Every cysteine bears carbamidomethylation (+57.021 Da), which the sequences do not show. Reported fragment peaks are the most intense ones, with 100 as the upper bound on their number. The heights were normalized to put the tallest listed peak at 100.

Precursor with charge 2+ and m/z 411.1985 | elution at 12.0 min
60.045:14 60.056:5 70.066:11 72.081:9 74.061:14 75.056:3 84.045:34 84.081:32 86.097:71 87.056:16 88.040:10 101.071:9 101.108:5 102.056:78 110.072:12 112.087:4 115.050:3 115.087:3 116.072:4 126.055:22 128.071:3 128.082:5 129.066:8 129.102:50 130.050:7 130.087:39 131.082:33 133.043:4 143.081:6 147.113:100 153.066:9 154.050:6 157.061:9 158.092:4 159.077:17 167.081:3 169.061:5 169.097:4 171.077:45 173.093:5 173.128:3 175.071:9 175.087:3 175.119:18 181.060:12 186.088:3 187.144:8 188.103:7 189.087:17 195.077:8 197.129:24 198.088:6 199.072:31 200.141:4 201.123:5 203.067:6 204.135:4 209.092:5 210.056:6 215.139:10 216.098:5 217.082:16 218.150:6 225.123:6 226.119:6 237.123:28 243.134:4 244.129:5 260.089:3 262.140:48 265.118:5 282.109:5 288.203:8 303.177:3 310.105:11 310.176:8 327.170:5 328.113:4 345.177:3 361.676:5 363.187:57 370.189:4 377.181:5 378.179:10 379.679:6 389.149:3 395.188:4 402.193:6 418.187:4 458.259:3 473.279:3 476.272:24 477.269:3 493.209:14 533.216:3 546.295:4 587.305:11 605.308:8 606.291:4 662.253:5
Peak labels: 147.113 is y(1)+, 262.140 is y(2)+, 363.187 is y(3)+, 476.272 is y(4)+, 605.308 is y(5)+, 217.082 is b(2)+, 129.102 is y(1)-H2O+, 130.087 is y(1)-NH3+, 244.129 is y(2)-H2O+, 345.177 is y(3)-H2O+, 458.259 is y(4)-H2O+, 587.305 is y(5)-H2O+, 199.072 is b(2)-H2O+, 328.113 is b(3)-H2O+, 102.056 is a(1)+, 189.087 is a(2)+, 402.193 is parent-H2O++, 187.144 is LT-CO internal, 197.129 is LT-H2O internal, 215.139 is LT internal, 225.123 is EL-H2O internal, 243.134 is EL internal, 60.045 is imm. S, 74.061 is imm. T, 84.045 is imm. E-H2O, 84.081 is imm. K-NH3, 86.097 is imm. L/I, 88.040 is imm. D, 101.108 is imm. K
Proposed peptide: ESELTDK
ID confidence: 98%
Modifications: none | Calculated mass: 820.3814 Da | Mass error: +1.2 ppm | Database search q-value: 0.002 | Organism: Caenorhabditis elegans | Measured neutral mass: 820.382 Da | Order taken from the database: E1-S2

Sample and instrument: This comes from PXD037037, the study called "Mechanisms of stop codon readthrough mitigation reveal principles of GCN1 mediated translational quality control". Organisms in this study: Caenorhabditis elegans and Homo sapiens. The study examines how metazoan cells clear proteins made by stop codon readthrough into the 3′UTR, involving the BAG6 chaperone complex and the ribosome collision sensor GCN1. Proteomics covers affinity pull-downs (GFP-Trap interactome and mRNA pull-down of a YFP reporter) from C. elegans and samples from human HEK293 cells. Cleaved with trypsin. Measured on Q Exactive HF (HCD).